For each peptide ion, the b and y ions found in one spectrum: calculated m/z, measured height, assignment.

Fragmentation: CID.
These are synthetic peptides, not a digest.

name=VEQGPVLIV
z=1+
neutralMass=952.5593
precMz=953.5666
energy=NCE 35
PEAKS
(836.488 100) <b8>
(723.404 40) <b7>
(725.456 21) <y7>
(597.397 7) <y6>
(610.320 7) <b6>
(540.376 5) <y5>
(854.498 1) <y8>

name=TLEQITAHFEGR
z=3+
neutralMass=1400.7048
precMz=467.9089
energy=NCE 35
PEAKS
(594.294 100) <y10 2+>
(585.793 13) <b10 2+>
(585.324 11) <b5>
(215.139 9) <b2>
(409.201 7) <y7 2+>
(521.272 6) <b9 2+>
(529.773 6) <y9 2+>
(650.836 3) <y11 2+>
(358.677 2) <y6 2+>
(645.310 2) <y5>
(323.159 1) <y5 2+>
(344.182 1) <b3>
(508.251 1) <y4>

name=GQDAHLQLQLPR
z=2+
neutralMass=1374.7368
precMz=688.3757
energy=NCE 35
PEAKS
(754.457 100) <y6>
(867.541 87) <y7>
(595.836 81) <y10 2+>
(622.294 61) <b6>
(626.398 61) <y5>
(502.804 45) <y8 2+>
(538.322 45) <y9 2+>
(1004.600 45) <y8>
(385.256 42) <y3>
(991.496 42) <b9>
(1104.580 42) <b10>
(750.353 35) <b7>
(272.172 32) <y2>
(509.210 32) <b5>
(659.865 32) <y11 2+>
(513.314 29) <y4>
(863.437 23) <b8>
(601.320 10) <b11 2+>
(1190.664 10) <y10>
(301.114 6) <b3>
(372.151 6) <b4>
(375.680 6) <b7 2+>
(434.274 6) <y7 2+>
(1075.637 6) <y9>
(1201.632 6) <b11>
(377.732 3) <y6 2+>
(432.222 3) <b8 2+>
(552.793 3) <b10 2+>

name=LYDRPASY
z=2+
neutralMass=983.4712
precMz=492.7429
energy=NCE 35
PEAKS
(708.331 100) <y6>
(277.155 21) <b2>
(402.206 21) <b7 2+>
(803.405 21) <b7>
(182.081 18) <y1>
(716.373 15) <b6>
(548.283 11) <b4>
(871.394 11) <y7>
(269.113 9) <y2>
(392.182 9) <b3>
(437.203 9) <y4>
(593.304 9) <y5>
(436.201 3) <y7 2+>
(358.690 1) <b6 2+>

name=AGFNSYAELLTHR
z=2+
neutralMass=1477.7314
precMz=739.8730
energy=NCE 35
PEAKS
(839.473 100) <y7>
(413.226 72) <y3>
(1002.537 61) <y8>
(526.310 60) <y4>
(639.394 59) <y5>
(768.436 57) <y6>
(840.352 53) <b8>
(602.309 44) <y10 2+>
(675.844 43) <y11 2+>
(1089.569 35) <y9>
(640.273 33) <b6>
(545.288 28) <y9 2+>
(312.178 23) <y2>
(704.354 22) <y12 2+>
(711.310 12) <b7>
(953.436 12) <b9>
(1066.520 12) <b10>
(1203.612 9) <y10>
(477.209 8) <b5>
(501.772 8) <y8 2+>
(390.177 6) <b4>
(1304.627 6) <b12>
(1167.568 5) <b11>
(276.134 3) <b3>
(652.817 3) <b12 2+>
(384.722 1) <y6 2+>

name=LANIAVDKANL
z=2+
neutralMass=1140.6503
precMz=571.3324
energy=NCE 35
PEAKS
(730.409 100) <y7>
(659.372 51) <y6>
(505.785 44) <b10 2+>
(483.293 30) <b5>
(412.255 27) <b4>
(896.520 25) <b9>
(299.171 23) <b3>
(560.304 22) <y5>
(582.361 13) <b6>
(957.536 12) <y9>
(697.388 10) <b7>
(843.493 10) <y8>
(445.277 9) <y4>
(246.145 7) <y2>
(413.245 7) <b8 2+>
(1010.563 6) <b10>
(479.272 5) <y9 2+>
(825.483 5) <b8>
(185.128 4) <b2>
(514.790 4) <y10 2+>
(1028.573 2) <y10>
(317.182 1) <y3>
(330.190 1) <y6 2+>